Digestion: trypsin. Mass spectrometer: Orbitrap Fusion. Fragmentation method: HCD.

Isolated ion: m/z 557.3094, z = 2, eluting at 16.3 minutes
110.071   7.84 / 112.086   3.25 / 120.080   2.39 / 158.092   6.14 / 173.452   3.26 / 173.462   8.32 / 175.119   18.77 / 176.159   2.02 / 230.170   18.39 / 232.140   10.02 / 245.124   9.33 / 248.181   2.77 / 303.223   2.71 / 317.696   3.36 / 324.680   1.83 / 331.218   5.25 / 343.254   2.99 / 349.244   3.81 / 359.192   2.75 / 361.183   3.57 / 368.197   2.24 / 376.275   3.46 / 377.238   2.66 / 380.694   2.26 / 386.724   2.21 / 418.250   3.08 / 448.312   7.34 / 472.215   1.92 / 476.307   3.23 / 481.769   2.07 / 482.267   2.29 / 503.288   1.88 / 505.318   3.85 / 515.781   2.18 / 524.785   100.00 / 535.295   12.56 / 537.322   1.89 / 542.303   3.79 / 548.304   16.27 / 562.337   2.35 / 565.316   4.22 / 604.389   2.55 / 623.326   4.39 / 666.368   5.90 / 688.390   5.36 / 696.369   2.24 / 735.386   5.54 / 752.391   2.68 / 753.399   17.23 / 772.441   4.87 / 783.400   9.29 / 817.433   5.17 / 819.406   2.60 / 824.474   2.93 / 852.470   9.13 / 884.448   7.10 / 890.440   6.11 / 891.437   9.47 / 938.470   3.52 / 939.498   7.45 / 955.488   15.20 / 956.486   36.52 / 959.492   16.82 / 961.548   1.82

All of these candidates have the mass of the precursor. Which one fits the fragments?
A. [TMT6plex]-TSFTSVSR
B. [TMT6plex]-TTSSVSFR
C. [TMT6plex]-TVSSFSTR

A, peptide [TMT6plex]-TSFTSVSR. Matched b and y ions per candidate: 10 for A, 4 for B and 4 for C.

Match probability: 99%
Fragment ions:
- immonium R-NH3, 112.086
- immonium F, 120.080
- y1-NH3, 158.092
- y1, 175.119
- tag ion, 230.170
- y2-NH3, 245.124
- a1, 303.223
- b1, 331.218
- b2, 418.250
- a3, 537.322
- parent-H2O^2, 548.304
- b3, 565.316
- b4, 666.368
- y6, 696.369
- b5-H2O, 735.386
- b5, 753.399
- y7, 783.400
- a6, 824.474
- b6, 852.470
- b7, 939.498